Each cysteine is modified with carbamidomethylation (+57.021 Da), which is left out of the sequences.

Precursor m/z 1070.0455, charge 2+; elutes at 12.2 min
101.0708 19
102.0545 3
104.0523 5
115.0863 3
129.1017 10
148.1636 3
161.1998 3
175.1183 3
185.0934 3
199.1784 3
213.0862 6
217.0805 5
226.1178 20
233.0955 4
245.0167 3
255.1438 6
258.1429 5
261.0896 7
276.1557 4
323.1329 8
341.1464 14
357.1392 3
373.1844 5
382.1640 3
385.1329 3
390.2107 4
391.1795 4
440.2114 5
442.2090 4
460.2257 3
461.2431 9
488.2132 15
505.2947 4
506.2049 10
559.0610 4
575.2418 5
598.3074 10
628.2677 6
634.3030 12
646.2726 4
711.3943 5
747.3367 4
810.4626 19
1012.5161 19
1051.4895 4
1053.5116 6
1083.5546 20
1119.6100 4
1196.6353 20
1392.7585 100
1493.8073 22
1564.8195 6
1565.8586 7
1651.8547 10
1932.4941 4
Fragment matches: y1 +R = 175.1183, y3 +QS = 390.2107, y4 +A = 461.2431, y5 +H = 598.3074, y6 +I = 711.3943, y7 +V = 810.4626, y9 +SD = 1012.5161, y10 +A = 1083.5546, y11 +L = 1196.6353, y13 +PV = 1392.7585, y14 +T = 1493.8073, y15 +A = 1564.8195, y16 +S = 1651.8547, b2 +DP = 213.0862, b3 +Q = 341.1464, b4 +F = 488.2132, b5 +S = 575.2418, b6 +A = 646.2726, b7 +T = 747.3367, y3-NH3 = 373.1844, b3-H2O = 323.1329, b6-H2O = 628.2677, a2 = 185.0934, internal PQ = 226.1178, immonium Q = 101.0708
Hits:
* DPQFSATPVLASDVIHAQSR	99%
Chemical formula: C93H147N27O31; Monoisotopic mass: 2138.0756 Da; Precursor mass error: +0.4 ppm; Backbone bonds with an ion: 15 of 19; Order taken from the database: D1-P2, P8-V9, S12-D13, Q18-S19

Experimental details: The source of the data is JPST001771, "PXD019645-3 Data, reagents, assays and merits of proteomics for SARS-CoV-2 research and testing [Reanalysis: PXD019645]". The study provides deep proteomes of cell line models used in SARS-CoV-2 research (Calu-3, Caco-2, ACE2-transfected A549, Vero E6) and follows proteome changes upon SARS-CoV-2 infection of Vero E6 cells. It also builds spectral libraries for DIA and PRM assays of viral proteins. Recorded for this sample: material: cells. Proteins were subjected to digestion with trypsin. MS instrument: Orbitrap Fusion Lumos.